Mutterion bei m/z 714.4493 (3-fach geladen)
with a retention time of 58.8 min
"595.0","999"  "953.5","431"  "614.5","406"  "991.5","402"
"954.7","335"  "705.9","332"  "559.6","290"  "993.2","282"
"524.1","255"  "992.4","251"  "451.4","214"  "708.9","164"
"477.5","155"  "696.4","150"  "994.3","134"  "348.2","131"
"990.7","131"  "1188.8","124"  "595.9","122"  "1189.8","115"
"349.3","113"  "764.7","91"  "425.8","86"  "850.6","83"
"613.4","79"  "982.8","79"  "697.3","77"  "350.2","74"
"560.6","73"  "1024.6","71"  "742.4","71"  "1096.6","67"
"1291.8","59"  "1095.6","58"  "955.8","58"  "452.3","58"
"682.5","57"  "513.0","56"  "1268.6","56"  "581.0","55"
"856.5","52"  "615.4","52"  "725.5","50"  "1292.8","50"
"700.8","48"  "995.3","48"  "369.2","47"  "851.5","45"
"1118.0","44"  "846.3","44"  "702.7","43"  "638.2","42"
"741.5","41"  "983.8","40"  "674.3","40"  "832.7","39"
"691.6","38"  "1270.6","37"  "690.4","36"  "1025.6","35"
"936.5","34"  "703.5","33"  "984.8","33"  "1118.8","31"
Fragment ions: 425.8: b2 2+, 451.4: y1, 452.3: y1 13C, 477.5: y5 2+, 513.0: y6 2+, 524.1: b4 2+, 559.6: b5 2+, 595.0: b6 2+, 614.5: y2, 615.4: y2 13C, 708.9: parent-H2O 3+, 725.5: y3-NH3, 742.4: y3, 764.7: b9 2+, 832.7: b2-H2O, 846.3: b10 2+, 850.6: b2, 851.5: b2 13C, 856.5: y4, 953.5: y5, 954.7: y5 13C, 1024.6: y6, 1025.6: y6 13C, 1095.6: y7, 1118.0: b5, 1118.8: b5 13C, 1188.8: b6, 1189.8: b6 13C, 1291.8: y9, 1292.8: y9 13C
Peptide matches:
1. (+304.21)-K(+304.21)LPVAAPNQYK(+304.21) (confidence 0.99)
Modified residues: a TMTpro tag on the N-terminus, a TMTpro tag on K1 and a TMTpro tag on K11
Theoretical neutral mass: 2140.3190 Da
Error: +3.3 ppm
Matched intensity: 58%
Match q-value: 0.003
From protein: LD23647p (Dmel\CG5787, Q9VK59)
Measured neutral mass: 2140.326 Da

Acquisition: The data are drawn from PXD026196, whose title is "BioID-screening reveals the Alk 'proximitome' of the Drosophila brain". Sample: Drosophila melanogaster. The sample: material: larval brain; extract: streptavidin pull-down of biotinylated proteins. The peptides result from digestion with trypsin. Run on Orbitrap Fusion Lumos, fragmented with CID. Low-resolution MS/MS; allow 0.5 m/z on fragment masses.